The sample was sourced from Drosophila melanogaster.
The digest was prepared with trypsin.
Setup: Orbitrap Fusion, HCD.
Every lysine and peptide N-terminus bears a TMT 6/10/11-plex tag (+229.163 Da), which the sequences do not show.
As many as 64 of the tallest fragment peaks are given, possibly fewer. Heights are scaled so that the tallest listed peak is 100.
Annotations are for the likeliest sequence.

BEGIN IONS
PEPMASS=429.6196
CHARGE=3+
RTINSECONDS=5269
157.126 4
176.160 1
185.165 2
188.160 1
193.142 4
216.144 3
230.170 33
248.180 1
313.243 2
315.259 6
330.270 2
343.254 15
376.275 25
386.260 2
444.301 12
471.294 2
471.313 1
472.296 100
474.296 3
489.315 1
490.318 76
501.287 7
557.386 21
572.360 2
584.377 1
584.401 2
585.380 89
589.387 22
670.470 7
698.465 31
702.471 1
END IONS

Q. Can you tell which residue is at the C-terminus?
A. Lysine, i.e. K.

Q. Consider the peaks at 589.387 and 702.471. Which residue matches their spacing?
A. The match is leucine or isoleucine (L/I): gap 113.084, residue mass 113.084.

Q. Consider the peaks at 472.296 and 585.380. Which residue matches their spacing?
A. Difference 113.084, in line with leucine or isoleucine (L/I) (residue mass 113.084).

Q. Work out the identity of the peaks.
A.
y1: 376.275
y2: 490.318
y3: 589.387
y4: 702.471
b1: 343.254
b2: 472.296
b3: 585.380
b4: 698.465
y3-NH3: 572.360
a1: 315.259
a2: 444.301
a3: 557.386
a4: 670.470
intact tag: 230.170

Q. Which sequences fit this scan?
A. LELLVNK [firm, 99%]

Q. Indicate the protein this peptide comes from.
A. Vesicle-associated membrane protein 7 (Vamp7, Q7JYX5), residues 154 to 160.